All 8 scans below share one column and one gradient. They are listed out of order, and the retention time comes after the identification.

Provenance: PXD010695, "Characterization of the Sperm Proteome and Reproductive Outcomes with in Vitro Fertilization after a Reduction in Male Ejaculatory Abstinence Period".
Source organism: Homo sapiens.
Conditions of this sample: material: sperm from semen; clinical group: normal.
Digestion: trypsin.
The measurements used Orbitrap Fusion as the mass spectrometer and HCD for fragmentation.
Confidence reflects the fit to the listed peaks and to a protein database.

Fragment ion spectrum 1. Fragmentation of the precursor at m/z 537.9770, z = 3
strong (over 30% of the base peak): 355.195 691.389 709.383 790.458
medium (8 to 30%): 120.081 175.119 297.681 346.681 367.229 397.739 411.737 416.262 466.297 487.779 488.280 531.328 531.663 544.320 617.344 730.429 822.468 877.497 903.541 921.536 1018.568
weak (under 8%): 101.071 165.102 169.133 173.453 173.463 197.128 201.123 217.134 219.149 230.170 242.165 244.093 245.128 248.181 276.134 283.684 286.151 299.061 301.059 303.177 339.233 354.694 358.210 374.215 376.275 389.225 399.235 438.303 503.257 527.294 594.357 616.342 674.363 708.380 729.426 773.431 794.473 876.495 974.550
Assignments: imm(Q) = 101.071; imm(F) = 120.081; y1 = 175.119; whole tag = 230.170; QD internal = 244.093; FQ internal = 276.134; y2-NH3 = 286.151; b3++ = 297.681; y2 = 303.177; a1 = 339.233; b4-NH3++ = 346.681; b4++ = 355.195; b1 = 367.229; y3-NH3 = 399.235; b5++ = 411.737; y3 = 416.262; a2 = 438.303; b2 = 466.297; y4-NH3 = 527.294; y4 = 544.320; b3 = 594.357; y5-NH3 = 674.363; y5 = 691.389; b4 = 709.383; y6-NH3 = 773.431; y6 = 790.458; a5 = 794.473; b5 = 822.468; y7 = 903.541; b6 = 921.536; y8 = 1018.568
Possible sequences:
  [TMT6plex]-HVQDIVFQLQR: confident
Recorded at 25.0 min

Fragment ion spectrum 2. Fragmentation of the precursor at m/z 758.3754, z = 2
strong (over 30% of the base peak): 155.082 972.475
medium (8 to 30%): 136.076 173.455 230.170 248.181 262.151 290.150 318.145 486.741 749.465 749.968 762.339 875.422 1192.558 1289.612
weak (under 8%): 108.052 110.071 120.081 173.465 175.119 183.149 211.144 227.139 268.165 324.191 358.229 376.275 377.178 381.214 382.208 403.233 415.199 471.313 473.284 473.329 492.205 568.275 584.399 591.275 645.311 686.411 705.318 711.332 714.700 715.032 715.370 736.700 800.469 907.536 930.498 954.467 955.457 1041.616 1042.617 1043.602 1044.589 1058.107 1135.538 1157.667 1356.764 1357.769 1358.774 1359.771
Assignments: imm(Y) = 136.076; PG internal = 155.082; y1 = 175.119; LP-CO internal = 183.149; LP internal = 211.144; b2 = 227.139; y2 = 262.151; LPG internal = 268.165; PGY internal = 318.145; b3 = 324.191; y3 = 377.178; b4 = 381.214; PLGN internal = 382.208; PGYP internal = 415.199; y9++ = 486.741; y4 = 492.205; y10++ = 568.275; y5 = 591.275; y12++ = 645.311; y6 = 705.318; y7 = 762.339; y8 = 875.422; y9-H2O = 954.467; y9-NH3 = 955.457; y9 = 972.475; y10 = 1135.538; y11 = 1192.558; y12 = 1289.612
Possible sequences:
  [Acetyl]-ALPGYPLGNVDDSR: confident
Recorded at 28.6 min

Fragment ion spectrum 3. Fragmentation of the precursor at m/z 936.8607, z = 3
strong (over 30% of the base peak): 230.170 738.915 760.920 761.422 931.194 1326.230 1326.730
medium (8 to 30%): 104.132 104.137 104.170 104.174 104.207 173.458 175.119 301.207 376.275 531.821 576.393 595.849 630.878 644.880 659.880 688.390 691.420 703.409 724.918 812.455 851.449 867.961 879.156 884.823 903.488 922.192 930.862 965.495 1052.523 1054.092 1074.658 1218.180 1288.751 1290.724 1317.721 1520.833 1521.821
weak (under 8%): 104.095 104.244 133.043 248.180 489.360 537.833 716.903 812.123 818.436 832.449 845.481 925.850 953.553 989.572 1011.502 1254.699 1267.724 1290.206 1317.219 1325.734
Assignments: y1 = 175.119; whole tag = 230.170; b1 = 301.207; b6++ = 537.833; y9++ = 630.878; b8++ = 644.880; y6 = 703.409; y11++ = 760.920; y11++ isotope = 761.422; y12++ = 818.436; y7 = 832.449; y13++ = 867.961; y8 = 903.488; precursor-H2O+++ = 930.862; precursor-NH3+++ = 931.194; b11++ = 953.553; b6 = 1074.658; y18++ = 1254.699; b8 = 1288.751; b18++ = 1317.721; y11 = 1520.833
Possible sequences:
  [TMT6plex]-ASTK[TMT6plex]VEVDMEK[TMT6plex]AESLQVTR: confident
Recorded at 24.9 min

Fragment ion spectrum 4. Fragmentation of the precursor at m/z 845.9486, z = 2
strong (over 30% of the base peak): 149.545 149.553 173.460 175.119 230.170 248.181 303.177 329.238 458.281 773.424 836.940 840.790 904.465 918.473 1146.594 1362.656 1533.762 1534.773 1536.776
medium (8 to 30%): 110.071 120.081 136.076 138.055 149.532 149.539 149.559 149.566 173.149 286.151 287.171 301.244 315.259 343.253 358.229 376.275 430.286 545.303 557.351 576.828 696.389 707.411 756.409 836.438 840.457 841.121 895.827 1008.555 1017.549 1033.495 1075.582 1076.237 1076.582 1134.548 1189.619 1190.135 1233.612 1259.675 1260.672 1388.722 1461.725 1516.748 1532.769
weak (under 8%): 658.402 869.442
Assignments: y1 = 175.119; whole tag = 230.170; y2-NH3 = 286.151; a1 = 301.244; y2 = 303.177; b1 = 329.238; a2 = 430.286; b2 = 458.281; y4 = 545.303; b3 = 557.351; b4 = 658.402; b5 = 773.424; precursor-H2O++ = 836.940; b6 = 904.465; y7 = 918.473; b7 = 1017.549; y8 = 1033.495; y9 = 1134.548; b8 = 1146.594; y10 = 1233.612; b9 = 1259.675; b9 isotope = 1260.672; y11 = 1362.656; b10 = 1388.722
Possible sequences:
  [TMT6plex]-VEVTDMIELEQR: confident
Recorded at 29.2 min

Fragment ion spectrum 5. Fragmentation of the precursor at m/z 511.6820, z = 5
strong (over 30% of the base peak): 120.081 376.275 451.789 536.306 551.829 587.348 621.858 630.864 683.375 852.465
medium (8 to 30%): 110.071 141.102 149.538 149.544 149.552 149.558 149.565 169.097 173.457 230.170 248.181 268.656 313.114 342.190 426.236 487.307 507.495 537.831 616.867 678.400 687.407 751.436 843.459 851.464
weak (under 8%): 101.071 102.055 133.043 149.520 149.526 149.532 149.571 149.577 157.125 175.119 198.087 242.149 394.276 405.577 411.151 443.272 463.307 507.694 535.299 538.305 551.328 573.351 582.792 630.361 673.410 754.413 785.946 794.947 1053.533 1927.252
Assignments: imm(Q) = 101.071; imm(E) = 102.055; imm(F) = 120.081; imm(C(cam)) = 133.043; PA-CO internal = 141.102; PA internal = 169.097; whole tag = 230.170; LQ internal = 242.149; y2++ = 268.656; y3++ = 342.190; y1 = 376.275; b3++ = 394.276; y5++ = 426.236; b4-NH3++ = 443.272; b4++ = 451.789; b5++ = 487.307; y2 = 536.306; b6++ = 551.829; b7++ = 587.348; b8-H2O++ = 621.858; b8++ = 630.864; b9-H2O++ = 678.400; y3 = 683.375; b9++ = 687.407; b10++ = 751.436; y4 = 754.413; b11-H2O++ = 785.946; b11++ = 794.947; b12-H2O++ = 843.459; y5 = 851.464; b12++ = 852.465; y7 = 1053.533
Possible sequences:
  [TMT6plex]-SLK[TMT6plex]DAEASLQSDPAFC[Carbamidomethyl]K[TMT6plex]: confident
Recorded at 26.4 min

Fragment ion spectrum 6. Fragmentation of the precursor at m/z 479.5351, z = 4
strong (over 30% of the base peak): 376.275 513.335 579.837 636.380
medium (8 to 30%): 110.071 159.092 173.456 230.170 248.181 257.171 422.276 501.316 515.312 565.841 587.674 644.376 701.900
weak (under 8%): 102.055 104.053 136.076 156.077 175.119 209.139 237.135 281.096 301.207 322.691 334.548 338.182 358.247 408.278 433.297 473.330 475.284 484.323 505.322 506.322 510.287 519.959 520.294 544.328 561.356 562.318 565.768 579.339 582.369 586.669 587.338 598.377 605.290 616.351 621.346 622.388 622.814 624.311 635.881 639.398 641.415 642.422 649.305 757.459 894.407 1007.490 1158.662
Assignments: imm(E) = 102.055; imm(M) = 104.053; imm(H) = 110.071; imm(W) = 159.092; whole tag = 230.170; y2++ = 257.171; y3++ = 322.691; b2++ = 358.247; y1 = 376.275; b3++ = 422.276; y2 = 513.335; b4++ = 515.312; b5++ = 579.837; b6++ = 636.380; y3 = 644.376; b7++ = 701.900; y4 = 757.459; b5 = 1158.662
Possible sequences:
  [TMT6plex]-K[TMT6plex]QQWEIMHK[TMT6plex]: confident
Recorded at 19.9 min

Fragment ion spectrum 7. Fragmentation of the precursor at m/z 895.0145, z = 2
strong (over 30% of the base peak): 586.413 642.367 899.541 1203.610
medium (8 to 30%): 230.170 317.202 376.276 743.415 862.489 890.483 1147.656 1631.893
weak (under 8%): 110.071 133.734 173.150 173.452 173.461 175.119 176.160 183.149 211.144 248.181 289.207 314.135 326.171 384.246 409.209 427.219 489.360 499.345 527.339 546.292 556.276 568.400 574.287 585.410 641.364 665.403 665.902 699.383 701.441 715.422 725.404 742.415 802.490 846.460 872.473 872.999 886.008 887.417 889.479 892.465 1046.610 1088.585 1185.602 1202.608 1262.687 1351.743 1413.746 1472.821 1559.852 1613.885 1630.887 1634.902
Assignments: PI-CO internal = 183.149; PI internal = 211.144; whole tag = 230.170; a1 = 289.207; PTD internal = 314.135; b1 = 317.202; PID internal = 326.171; y1 = 376.276; PIDT internal = 427.219; y2 = 489.360; a3 = 499.345; b3 = 527.339; y3-H2O = 568.400; PIDTF internal = 574.287; y3 = 586.413; b4 = 642.367; y4 = 701.441; a5 = 715.422; b5-H2O = 725.404; b5 = 743.415; y5 = 802.490; a6 = 862.489; b6-H2O = 872.473; precursor-H2O++ = 886.008; b6 = 890.483; y6 = 899.541; y7 = 1046.610; b8 = 1088.585; y8 = 1147.656; b9-H2O = 1185.602; b9 = 1203.610; y9 = 1262.687; b11 = 1413.746; y11 = 1472.821
Possible sequences:
  [TMT6plex]-SPIDTFPTDPIK[TMT6plex]: confident
Recorded at 27.6 min

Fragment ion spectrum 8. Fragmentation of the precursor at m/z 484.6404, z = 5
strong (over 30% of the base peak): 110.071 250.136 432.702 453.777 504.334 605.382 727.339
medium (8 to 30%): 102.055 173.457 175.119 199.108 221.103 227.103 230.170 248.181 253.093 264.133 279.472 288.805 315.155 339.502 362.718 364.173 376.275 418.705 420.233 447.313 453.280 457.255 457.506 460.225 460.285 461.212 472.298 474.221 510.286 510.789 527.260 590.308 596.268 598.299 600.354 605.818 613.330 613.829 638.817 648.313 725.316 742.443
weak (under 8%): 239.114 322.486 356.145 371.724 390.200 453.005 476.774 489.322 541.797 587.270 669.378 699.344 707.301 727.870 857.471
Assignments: imm(E) = 102.055; imm(H) = 110.071; TP internal = 199.108; HT-H2O internal = 221.103; PE internal = 227.103; whole tag = 230.170; HT internal = 239.114; DH internal = 253.093; b2++ = 264.133; b5+++ = 288.805; b6+++ = 322.486; PEE internal = 356.145; y5-H2O++ = 362.718; b4++ = 364.173; y5++ = 371.724; y1 = 376.275; b1 = 390.200; y6-H2O++ = 420.233; b5++ = 432.702; y2 = 447.313; b6-H2O++ = 474.221; y7-H2O++ = 476.774; y3 = 504.334; b2 = 527.260; b8-H2O++ = 587.270; b3 = 598.299; y4 = 605.382; y9-H2O++ = 605.818; a4 = 699.344; b10++ = 725.316; b4 = 727.339; y11++ = 727.870; y5 = 742.443; y6 = 857.471
Possible sequences:
  [TMT6plex]-C[Carbamidomethyl]HAEHTPEEEIDHTGAK[TMT6plex]: confident
Recorded at 12.0 min